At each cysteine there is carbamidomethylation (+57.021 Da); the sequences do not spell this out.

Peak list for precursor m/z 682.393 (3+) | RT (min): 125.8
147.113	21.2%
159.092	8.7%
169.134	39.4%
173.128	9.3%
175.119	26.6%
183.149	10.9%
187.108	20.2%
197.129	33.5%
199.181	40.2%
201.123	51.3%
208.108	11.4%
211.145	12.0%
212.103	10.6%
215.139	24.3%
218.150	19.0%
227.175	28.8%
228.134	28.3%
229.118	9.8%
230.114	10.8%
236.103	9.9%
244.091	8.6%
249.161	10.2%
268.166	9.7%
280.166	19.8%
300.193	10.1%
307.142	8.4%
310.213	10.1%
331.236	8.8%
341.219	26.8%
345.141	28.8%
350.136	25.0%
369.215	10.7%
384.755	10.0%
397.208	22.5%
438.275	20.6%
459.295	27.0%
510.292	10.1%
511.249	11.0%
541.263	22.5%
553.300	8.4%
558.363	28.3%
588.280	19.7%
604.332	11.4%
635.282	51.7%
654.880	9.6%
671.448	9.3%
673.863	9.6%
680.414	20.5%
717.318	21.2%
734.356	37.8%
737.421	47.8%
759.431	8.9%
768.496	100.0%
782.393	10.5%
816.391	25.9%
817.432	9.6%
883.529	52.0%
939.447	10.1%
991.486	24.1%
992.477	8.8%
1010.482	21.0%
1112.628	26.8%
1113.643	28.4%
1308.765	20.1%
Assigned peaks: 147.113 is y1 +K; 218.150 is y2 +A; 331.236 is y3 +L; 459.295 is y4 +Q; 558.363 is y5 +V; 671.448 is y6 +L; 768.496 is y7 +P; 384.755 is y7 2+; 883.529 is y8 +D; 1112.628 is y10 +TQ; 1308.765 is y12 +PV; 654.880 is y12 2+; 227.175 is b2 +IL; 341.219 is b3 +N; 438.275 is b4 +P; 737.421 is b7 +VAE; 201.123 is y2-NH3; 199.181 is a2; 169.134 is PV-CO internal; 183.149 is PL-CO internal; 197.129 is PV internal; 211.145 is PL internal; 212.103 is NP internal; 228.134 is LN internal; 230.114 is TQ internal; 244.091 is QD internal; 268.166 is PVA internal; 310.213 is PLV internal; 345.141 is TQD internal; 397.208 is PVAE internal; 541.263 is PVTQD internal
Proposed peptide: ILNPVAEPVTQDPLVQLAK
Posterior probability: 99%
Modifications: none; Elemental formula: C93H157N23O28; Calculated monoisotopic mass: 2044.1568 Da; Matched intensity: 59%; Bond coverage: 13 of 18; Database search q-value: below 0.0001; Protein match: Tetratricopeptide repeat protein (Bd1474, Q6MMZ5)
Likely interfering peptide: ADYVVFNGSVGSLVGDNAMK/3 at m/z 681.67, with 350.136 is b3; 635.282 is y6; 734.356 is y7; 991.486 is y10

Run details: Sample conditions: organism: Bdellovibrio bacteriovorus; material: cells; extract: whole cell extract; method: Q Exactive, HCD, 120 min gradient. Digestion of the proteins employed trypsin. Fragmentation type: HCD.